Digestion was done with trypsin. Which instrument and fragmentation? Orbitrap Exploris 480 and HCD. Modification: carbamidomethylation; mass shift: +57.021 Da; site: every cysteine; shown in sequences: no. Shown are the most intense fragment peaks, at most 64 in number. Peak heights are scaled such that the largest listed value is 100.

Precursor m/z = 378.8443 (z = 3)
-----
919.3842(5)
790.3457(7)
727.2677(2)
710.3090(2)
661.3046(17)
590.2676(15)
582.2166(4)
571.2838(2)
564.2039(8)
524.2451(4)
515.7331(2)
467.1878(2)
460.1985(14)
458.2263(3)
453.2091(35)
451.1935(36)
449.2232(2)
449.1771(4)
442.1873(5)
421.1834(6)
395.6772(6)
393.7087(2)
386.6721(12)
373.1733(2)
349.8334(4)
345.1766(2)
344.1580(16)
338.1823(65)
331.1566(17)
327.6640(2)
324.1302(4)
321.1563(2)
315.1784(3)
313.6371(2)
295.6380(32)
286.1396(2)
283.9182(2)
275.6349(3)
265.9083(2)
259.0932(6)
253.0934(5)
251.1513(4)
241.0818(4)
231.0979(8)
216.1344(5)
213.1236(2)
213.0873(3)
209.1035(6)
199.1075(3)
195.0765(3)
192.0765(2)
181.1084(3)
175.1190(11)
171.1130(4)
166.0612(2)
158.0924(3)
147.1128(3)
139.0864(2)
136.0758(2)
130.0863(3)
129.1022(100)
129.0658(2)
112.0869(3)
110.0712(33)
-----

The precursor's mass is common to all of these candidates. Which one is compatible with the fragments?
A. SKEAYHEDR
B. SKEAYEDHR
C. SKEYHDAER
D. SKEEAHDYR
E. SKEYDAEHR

Answer: D
Number of matched b and y ions: 8 for A, 8 for B, 8 for C, 14 for D and 8 for E.

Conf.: 0.99
Identified fragments:
338.1823  y2
451.1935  y7-18^2
453.2091  y3
110.0712  immonium H
295.6380  y4^2
661.3046  y5
331.1566  y5^2
590.2676  y4
460.1985  y7^2
386.6721  y6-18^2
175.1190  y1
231.0979  int. EE-28
790.3457  y6
395.6772  y6^2
209.1035  int. AH
259.0932  int. EE
216.1344  b2
919.3842  y7
253.0934  int. HD
349.8334  y8^3
241.0818  int. EE-18
324.1302  int. AHD
524.2451  y8^2
181.1084  int. AH-28
158.0924  y1-17
112.0869  immonium R-17
199.1075  b2-17
458.2263  int. KEEA
345.1766  b3
321.1563  y2-17
515.7331  y8-17^2
136.0758  immonium Y
467.1878  int. EEAH